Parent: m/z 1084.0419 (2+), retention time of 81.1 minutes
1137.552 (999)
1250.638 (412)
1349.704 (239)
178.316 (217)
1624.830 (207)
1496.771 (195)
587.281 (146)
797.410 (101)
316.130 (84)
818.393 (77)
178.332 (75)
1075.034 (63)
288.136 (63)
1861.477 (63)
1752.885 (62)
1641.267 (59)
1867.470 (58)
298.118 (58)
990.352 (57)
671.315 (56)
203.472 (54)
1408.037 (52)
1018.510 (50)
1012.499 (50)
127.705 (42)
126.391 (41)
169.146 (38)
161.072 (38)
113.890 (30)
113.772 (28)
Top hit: EWVQGAFVLPNEPIPDEAR (confidence 0.99)
Mods: none
Chemical formula: C99H147N25O30
Monoisotopic mass: 2166.0746 Da
Mass error: -2.5 ppm
Matched intensity: 72%
Bond coverage: 9 of 18
Precursor neutral mass: 2166.069 Da
Annotation: {"y5": 587.281, "y7": 797.410, "y10": 1137.552, "y11": 1250.638, "y12": 1349.704, "y13": 1496.771, "y15": 1624.830, "y16": 1752.885, "b2": 316.130, "b6": 671.315, "b2-H2O": 298.118, "a2": 288.136, "parent-H2O^2": 1075.034}

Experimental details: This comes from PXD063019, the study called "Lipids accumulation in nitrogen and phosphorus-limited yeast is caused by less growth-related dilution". Species listed for the study: Yarrowia lipolytica and Rhodotorula toruloides. Sample details: strain: IFO0880; material: cells; method: label-free data-dependent acquisition, Orbitrap Fusion Lumos. Proteins were subjected to digestion with trypsin. The fragmentation method was HCD.